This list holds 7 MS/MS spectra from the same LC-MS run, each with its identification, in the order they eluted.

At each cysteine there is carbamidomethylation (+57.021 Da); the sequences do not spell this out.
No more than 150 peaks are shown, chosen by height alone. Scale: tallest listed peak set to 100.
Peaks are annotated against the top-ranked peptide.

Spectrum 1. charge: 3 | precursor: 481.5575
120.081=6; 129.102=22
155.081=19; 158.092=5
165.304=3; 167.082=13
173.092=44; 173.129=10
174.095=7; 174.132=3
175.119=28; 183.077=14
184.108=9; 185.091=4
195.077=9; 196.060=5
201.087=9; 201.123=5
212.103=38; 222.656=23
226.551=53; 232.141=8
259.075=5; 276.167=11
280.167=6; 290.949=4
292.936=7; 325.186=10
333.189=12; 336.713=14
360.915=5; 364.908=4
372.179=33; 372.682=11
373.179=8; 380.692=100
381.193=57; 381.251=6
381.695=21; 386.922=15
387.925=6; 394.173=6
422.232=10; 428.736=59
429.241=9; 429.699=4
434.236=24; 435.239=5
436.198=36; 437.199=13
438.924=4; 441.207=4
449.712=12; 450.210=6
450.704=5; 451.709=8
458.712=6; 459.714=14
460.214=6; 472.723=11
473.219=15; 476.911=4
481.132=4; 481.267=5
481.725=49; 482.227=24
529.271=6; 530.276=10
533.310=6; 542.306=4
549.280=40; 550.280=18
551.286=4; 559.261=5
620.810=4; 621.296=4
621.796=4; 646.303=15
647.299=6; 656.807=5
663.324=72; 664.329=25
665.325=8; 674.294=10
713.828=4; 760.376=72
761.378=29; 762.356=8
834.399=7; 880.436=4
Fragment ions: 175.12 y1 | 434.24 y4 | 333.19 y3 | 232.14 y2 | 834.40 y8 | 533.31 y5 | 120.08 imm(F) | 259.08 b2-18 | 435.24 y4 isotope | 158.09 y1-17
Top candidate: EM[+15.9949]GFKDGEVTTGR (fairly confident, 90%)
Calculated mass: 1441.6507 Da
Error: -0.1 ppm
Backbone bonds with an ion: 6 of 12
Source protein: Intradiol ring-cleavage dioxygenases domain-containing protein (FOMPIDRAFT_1123737, S8FNJ1)
Likely also present: EAPNLCTR/2 at m/z 480.73, with 201.09 b2 | 276.17 y2 | 436.20 y3 | 549.28 y4 | 663.32 y5 | 760.38 y6

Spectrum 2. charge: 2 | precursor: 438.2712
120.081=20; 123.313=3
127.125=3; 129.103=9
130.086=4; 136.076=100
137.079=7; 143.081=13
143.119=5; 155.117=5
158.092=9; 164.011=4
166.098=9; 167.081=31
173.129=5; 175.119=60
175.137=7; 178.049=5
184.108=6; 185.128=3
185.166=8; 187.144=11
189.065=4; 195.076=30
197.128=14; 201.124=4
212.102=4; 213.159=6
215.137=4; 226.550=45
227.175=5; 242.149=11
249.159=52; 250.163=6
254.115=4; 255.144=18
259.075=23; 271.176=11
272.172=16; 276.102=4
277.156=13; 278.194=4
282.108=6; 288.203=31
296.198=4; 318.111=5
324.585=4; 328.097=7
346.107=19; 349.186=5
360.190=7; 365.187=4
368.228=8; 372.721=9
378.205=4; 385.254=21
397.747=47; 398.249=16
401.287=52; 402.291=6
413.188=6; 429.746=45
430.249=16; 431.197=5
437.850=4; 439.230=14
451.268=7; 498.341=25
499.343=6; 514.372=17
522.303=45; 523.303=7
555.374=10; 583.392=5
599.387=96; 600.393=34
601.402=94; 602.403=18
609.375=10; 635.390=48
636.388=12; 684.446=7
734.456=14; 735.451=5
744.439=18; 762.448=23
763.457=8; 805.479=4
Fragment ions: 136.08 imm(Y) | 599.39 y5 | 175.12 y1 | 249.16 a2 | 600.39 y5 isotope | 498.34 y4 | 762.45 y6 | 385.25 y3 | 744.44 y6-18 | 255.14 y2-17 | 272.17 y2 | 277.16 b2 | 158.09 y1-17 | 372.72 y6-18^2+ | 763.46 y6 isotope | 368.23 y3-17 | 137.08 imm(Y) isotope | 360.19 b3-18 | 499.34 y4 isotope | 250.16 a2 isotope | 378.21 b3
Top candidate: LYTILPR (fairly confident, 85%); alternatively IYTPLLR (doubtful, 15%)
Another sequence also explains some of the peaks.
Calculated mass: 874.5276 Da
Error: +0.2 ppm
Backbone bonds with an ion: 6 of 6

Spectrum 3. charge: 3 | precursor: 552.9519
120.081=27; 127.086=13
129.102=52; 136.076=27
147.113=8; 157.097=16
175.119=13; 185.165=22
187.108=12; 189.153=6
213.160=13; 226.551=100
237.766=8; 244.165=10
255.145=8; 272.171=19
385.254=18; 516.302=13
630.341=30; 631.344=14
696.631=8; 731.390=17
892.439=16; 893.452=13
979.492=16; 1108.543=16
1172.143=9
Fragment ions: 129.10 a2 | 630.34 y5 | 120.08 imm(F) | 136.08 imm(Y) | 272.17 y2 | 385.25 y3 | 731.39 y6 | 157.10 b2 | 979.49 y8 | 1108.54 y9 | 631.34 y5 isotope | 175.12 y1 | 516.30 y4 | 255.15 y2-17
Top candidate: VGTYKEFTTNMLPR (confident, 99%)
Calculated mass: 1655.8341 Da
Error: -0.2 ppm
Backbone bonds with an ion: 9 of 13
Source protein: 1,4-alpha-glucan-branching enzyme (FOMPIDRAFT_61895, S8F0M0)

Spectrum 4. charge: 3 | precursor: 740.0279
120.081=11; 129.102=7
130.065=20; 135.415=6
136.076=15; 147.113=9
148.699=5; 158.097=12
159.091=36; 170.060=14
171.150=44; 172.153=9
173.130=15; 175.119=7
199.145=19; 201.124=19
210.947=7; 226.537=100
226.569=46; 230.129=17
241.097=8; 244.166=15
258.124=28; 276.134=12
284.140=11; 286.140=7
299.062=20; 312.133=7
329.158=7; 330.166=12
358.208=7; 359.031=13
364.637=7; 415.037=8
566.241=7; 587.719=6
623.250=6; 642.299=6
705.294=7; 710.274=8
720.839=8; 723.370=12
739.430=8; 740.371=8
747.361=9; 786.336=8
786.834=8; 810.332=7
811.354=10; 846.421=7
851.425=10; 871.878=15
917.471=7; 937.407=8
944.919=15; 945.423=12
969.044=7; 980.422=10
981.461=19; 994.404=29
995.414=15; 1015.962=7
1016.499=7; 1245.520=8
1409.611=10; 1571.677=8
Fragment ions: 171.15 a2 | 199.15 b2 | 136.08 imm(Y) | 244.17 y2 | 723.37 y6 | 851.43 y7 | 147.11 y1 | 172.15 a2 isotope | 720.84 y12^2+ | 358.21 y3 | 129.10 y1-18
Top candidate: VVSLEYSVDDM[+15.9949]LQDIHNPK (fairly confident, 90%)
Calculated mass: 2217.0623 Da
Error: -0.2 ppm
Backbone bonds with an ion: 7 of 18
Source protein: Alanine--tRNA ligase (ALA1, S8E422)

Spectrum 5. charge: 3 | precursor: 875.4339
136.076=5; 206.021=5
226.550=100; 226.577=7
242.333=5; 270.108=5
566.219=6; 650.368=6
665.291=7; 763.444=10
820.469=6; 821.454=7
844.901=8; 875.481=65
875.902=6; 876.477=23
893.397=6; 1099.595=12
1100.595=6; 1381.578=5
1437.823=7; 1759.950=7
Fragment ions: 763.44 b7 | 665.29 y6 | 566.22 y5 | 820.47 b8 | 893.40 y8 | 650.37 b6
Top candidate: HSLIAQIGPDLVADSDVEVVDCSGK (fairly confident, 90%)
Calculated mass: 2623.2799 Da
Error: -0.0 ppm
Backbone bonds with an ion: 6 of 24
Source protein: Amidohydrolase-related domain-containing protein (FOMPIDRAFT_85725, S8E1X4)

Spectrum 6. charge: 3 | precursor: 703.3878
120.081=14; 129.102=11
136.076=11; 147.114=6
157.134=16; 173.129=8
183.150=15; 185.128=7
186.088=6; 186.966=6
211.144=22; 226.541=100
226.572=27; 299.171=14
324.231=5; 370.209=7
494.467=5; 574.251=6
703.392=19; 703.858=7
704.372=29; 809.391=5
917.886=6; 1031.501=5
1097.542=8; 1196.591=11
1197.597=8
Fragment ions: 703.39 p^3+ | 157.13 a2 | 299.17 b3 | 129.10 y1-18 | 136.08 imm(Y) | 370.21 b4 | 185.13 b2 | 147.11 y1 | 324.23 ILP internal | 1031.50 y9
Top candidate: ALNAILPLISAGQAYEAHQK (fairly confident, 90%)
Calculated mass: 2107.1426 Da
Error: -0.5 ppm
Backbone bonds with an ion: 5 of 19
Source protein: Cytoplasmic protein (FOMPIDRAFT_1044932, S8EN56)

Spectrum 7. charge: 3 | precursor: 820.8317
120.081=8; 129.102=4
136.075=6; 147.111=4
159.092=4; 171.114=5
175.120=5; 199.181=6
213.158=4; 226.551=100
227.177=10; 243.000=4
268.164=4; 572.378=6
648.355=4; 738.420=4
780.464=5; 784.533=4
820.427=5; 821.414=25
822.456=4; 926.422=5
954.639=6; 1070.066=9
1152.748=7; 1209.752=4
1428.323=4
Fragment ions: 1152.75 y11 | 572.38 y5 | 954.64 y9 | 171.11 b2 | 1209.75 y12 | 784.53 y7 | 147.11 y1 | 129.10 y1-18
Top candidate: LGTAVGIDALVIGAGPTGLVLAQLLK (fairly confident, 90%)
Calculated mass: 2459.4727 Da
Error: +0.2 ppm
Backbone bonds with an ion: 7 of 25
Source protein: Enoyl reductase (ER) domain-containing protein (FOMPIDRAFT_1025056, S8DXU9)

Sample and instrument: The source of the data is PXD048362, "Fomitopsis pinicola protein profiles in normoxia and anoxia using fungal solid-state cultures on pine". Sample origin: Fomitopsis pinicola. The protease here was trypsin. The data come from Orbitrap Exploris 480.